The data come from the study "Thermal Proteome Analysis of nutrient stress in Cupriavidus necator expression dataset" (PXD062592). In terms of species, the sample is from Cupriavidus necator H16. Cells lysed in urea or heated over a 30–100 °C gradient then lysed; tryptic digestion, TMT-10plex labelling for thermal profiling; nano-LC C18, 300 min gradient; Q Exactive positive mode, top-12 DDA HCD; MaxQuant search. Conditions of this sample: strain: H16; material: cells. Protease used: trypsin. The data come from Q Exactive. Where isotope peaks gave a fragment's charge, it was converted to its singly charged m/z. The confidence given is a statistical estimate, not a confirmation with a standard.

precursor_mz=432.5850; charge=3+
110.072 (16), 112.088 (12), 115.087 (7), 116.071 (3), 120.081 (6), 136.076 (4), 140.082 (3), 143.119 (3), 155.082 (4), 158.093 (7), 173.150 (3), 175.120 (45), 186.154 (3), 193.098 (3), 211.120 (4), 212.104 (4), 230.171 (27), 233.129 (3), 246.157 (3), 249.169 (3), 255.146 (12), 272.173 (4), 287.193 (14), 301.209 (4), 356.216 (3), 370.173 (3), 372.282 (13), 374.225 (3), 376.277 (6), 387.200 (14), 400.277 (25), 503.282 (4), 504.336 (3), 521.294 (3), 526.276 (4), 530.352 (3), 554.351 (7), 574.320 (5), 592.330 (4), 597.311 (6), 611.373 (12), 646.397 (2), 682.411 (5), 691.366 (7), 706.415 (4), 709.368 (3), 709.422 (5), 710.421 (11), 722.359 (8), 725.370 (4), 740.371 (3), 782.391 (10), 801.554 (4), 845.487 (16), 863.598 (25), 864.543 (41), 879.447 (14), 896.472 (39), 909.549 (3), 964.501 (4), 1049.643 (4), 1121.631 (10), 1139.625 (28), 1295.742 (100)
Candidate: (+229.16)-GIPGGAARPDR
Reliability: secure
Modifications: a TMT 6/10/11-plex tag on the N-terminus; Chemical formula: C52[13C]4H95N18[15N]O16; Explained intensity: 57%; Backbone bonds with an ion: 7 of 10; Measured neutral mass: 1294.733 Da
Fragment ions:
* 112.088 = Imm-R-NH3
* 158.093 = y1-NH3
* 175.120 = y1
* 212.104 = internal PGG
* 230.171 = tag ion
* 287.193 = b1
* 370.173 = y3-NH3
* 372.282 = a2
* 387.200 = y3
* 400.277 = b2
* 526.276 = y4-NH3
* 554.351 = b4
* 597.311 = y5-NH3
* 611.373 = b5
* 682.411 = b6
* 725.370 = y7-NH3
* 782.391 = y8-NH3
* 879.447 = y9-NH3
* 896.472 = y9
* 909.549 = b8
* 1121.631 = b10
* 1295.742 = p